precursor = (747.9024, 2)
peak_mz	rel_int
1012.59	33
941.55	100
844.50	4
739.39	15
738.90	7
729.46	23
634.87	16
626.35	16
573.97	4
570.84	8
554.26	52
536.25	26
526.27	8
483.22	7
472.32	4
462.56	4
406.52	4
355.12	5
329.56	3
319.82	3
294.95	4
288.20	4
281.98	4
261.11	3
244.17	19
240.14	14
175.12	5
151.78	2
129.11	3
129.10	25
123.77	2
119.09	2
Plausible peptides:
- (-17.03)-QDQKAPDKEAILR, 0.99
Chemical formula: C64H107N19O22; Mass error: +4.3 ppm; Matched intensity: 77%; Cleavages seen: 9 of 12; Protein: Ubiquitin-associated domain-containing protein 1 (UBAC1, Q9BSL1); Order taken from the database: Q1-D2, K8-E9, A10-I11
Labelled peaks:
941.55  y8
554.26  b5
1012.59  y9
536.25  b5-H2O
729.46  y6
626.35  y11-NH3 2+
634.87  y11 2+
739.39  parent-NH3 2+
526.27  a5
570.84  y10 2+
738.90  parent-H2O 2+
483.22  b4
355.12  b3
175.12  y1
844.50  y7
472.32  y4
288.20  y2

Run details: Species sampled: Homo sapiens. Cleavage enzyme: trypsin. The experiment used HCD for fragmentation.